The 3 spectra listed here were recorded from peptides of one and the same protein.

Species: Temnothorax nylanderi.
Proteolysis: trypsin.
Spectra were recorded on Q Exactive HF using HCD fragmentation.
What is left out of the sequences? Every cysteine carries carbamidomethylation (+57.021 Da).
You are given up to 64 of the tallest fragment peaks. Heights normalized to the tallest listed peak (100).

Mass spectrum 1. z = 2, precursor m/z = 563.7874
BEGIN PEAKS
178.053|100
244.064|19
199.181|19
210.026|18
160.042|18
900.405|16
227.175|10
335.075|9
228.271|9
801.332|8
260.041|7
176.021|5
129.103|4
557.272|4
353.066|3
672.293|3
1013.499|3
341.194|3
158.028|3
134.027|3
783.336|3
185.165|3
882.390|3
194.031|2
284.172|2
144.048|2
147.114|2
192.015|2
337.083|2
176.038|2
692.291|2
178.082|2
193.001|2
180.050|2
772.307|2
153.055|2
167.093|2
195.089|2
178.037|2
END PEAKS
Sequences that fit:
#1 ILVEDTDGHK (90%)
Assignments: 199.181 is a2; 900.405 is y8; 227.175 is b2; 801.332 is y7; 129.103 is y1-H2O; 557.272 is y5; 672.293 is y6; 1013.499 is y9; 341.194 is y3; 783.336 is y7-H2O; 882.390 is y8-H2O; 284.172 is y2; 147.114 is y1

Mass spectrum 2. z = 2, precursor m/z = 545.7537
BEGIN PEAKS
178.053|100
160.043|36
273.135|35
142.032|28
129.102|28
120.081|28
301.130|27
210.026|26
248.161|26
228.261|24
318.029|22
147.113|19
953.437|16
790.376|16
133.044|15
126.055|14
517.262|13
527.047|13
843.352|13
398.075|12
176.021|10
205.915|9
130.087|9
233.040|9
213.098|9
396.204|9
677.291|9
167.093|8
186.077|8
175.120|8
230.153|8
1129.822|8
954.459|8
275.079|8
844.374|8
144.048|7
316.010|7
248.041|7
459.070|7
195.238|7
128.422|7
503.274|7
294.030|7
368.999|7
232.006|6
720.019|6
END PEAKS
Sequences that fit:
#1 HYLCGPDTK (99%)
Assignments: 273.135 is a2; 129.102 is y1-H2O; 301.130 is b2; 248.161 is y2; 147.113 is y1; 953.437 is y8; 790.376 is y7; 133.044 is C(cam) immonium; 517.262 is y5; 843.352 is b7; 130.087 is y1-NH3; 396.204 is b3-H2O; 677.291 is y6; 230.153 is y2-H2O

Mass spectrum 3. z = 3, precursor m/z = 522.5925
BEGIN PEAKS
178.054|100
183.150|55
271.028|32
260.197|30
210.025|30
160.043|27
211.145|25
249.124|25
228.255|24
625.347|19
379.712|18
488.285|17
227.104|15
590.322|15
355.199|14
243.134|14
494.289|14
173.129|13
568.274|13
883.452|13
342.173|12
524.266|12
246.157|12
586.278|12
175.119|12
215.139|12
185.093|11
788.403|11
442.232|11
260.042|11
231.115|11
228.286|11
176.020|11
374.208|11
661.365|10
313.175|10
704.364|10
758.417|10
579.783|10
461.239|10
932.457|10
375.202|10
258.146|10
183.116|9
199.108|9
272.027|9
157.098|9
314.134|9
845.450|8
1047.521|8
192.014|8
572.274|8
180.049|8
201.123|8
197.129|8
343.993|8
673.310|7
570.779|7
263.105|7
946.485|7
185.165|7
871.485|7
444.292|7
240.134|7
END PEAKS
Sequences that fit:
#1 EFLETGTYHIEAR (99%)
Assignments: 249.124 is a2; 625.347 is y5; 488.285 is y4; 524.266 is y9 2+; 246.157 is y2; 175.119 is y1; 788.403 is y6; 313.175 is y5 2+; 579.783 is y10-H2O 2+; 375.202 is y3; 1047.521 is y9; 946.485 is y8

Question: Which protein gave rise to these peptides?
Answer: Sarcosine dehydrogenase, mitochondrial (DBV15_04699, A0A4S2K8N2, Temnothorax longispinosus).

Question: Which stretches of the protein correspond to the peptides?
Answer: ILVEDTDGHK (221-230), HYLCGPDTK (559-567), EFLETGTYHIEAR (858-870).

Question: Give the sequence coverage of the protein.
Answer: 4% of the sequence (32 out of 897 residues).